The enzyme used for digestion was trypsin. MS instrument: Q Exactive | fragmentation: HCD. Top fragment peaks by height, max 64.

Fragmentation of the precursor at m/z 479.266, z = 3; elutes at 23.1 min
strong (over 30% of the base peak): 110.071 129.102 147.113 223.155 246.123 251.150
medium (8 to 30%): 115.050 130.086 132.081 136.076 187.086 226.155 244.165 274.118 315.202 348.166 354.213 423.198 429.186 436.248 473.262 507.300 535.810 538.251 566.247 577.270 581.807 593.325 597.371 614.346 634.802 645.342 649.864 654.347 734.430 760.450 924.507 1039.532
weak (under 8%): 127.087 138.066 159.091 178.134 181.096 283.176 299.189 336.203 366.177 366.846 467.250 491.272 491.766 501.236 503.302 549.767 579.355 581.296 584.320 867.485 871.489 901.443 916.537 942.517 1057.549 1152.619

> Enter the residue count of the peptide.
Peptide length = 13 residues.

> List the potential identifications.
1. HLDGPGVTRPMKK: confident

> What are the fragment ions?
immonium H 110.071
y_1-H2O 129.102
b_2 251.150
a_2 223.155
y_1 147.113
y_1-NH3 130.086
y_10²⁺ 535.810
y_11²⁺ 593.325
b_12²⁺ 645.342
y_6 760.450
b_6 577.270
parent-H2O³⁺ 473.262
y_12²⁺ 649.864
y_9²⁺ 507.300
b_3-H2O 348.166
b_4 423.198
b_3 366.177
y_8 916.537
b_11²⁺ 581.296
y_11-H2O²⁺ 584.320
b_9²⁺ 467.250
y_4 503.302

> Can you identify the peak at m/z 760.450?
The ion observed at m/z 760.450 is y_6. It represents the last 6 residues (TRPMKK), charge 1+.

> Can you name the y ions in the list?
y1, y4, y6, y8, y9, y10, y11 and y12.

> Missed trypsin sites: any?
Yes, 1; the enzyme did not cut after K12.

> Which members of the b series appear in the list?
b2, b3, b4, b6, b9, b11 and b12.